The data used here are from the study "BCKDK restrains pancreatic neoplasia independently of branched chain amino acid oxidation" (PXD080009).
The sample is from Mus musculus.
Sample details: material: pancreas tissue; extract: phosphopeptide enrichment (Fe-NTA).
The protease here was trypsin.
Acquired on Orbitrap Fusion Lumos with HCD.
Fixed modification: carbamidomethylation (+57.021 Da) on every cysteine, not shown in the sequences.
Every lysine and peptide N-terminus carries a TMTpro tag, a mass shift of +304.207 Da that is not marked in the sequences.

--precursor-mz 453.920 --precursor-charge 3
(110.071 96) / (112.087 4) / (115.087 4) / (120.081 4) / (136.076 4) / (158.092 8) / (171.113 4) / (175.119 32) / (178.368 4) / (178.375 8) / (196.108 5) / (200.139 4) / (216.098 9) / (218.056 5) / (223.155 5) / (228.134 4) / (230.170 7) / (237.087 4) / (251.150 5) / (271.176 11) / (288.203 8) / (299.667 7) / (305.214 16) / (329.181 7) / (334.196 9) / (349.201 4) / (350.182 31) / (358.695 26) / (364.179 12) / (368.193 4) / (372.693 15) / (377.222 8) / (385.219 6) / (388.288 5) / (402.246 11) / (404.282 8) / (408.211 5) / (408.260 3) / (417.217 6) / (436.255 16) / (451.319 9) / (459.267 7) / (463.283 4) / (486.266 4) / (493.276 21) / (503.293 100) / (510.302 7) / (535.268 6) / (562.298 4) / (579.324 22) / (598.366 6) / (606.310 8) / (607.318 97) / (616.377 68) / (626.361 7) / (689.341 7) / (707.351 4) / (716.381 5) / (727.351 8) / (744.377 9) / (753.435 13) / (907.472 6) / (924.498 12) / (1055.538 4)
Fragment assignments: 110.07: imm(H), 112.09: imm(R-NH3), 158.09: y1-NH3+, 175.12: y1+, 200.14: int(NL-CO), 216.10: int(TN), 223.16: int(HL-CO), 228.13: int(NL), 251.15: int(HL), 271.18: y2-NH3+, 288.20: y2+, 305.21: cleaved tag, 329.18: int(LTN), 364.18: b4-NH3++, 372.69: b4++, 377.22: y6++, 385.22: y3-NH3+, 402.25: y3+, 408.26: a1+, 436.26: b1+, 486.27: y4-NH3+, 493.28: b2+, 503.29: y4+, 579.32: a3+, 598.37: y5-H2O+, 607.32: b3+, 616.38: y5+, 716.38: a4+, 727.35: b4-NH3+, 744.38: b4+, 753.44: y6+, 907.47: y8-NH3+, 924.50: y8+
Putative peptide: MGNHLTNLR
How sure: 0.99
PTMs: only the fixed ones; Molecular formula: C51[13C]7H99N17[15N]2O16S; Bond coverage: 8 of 8; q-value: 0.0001; Order not shown by the fragments: none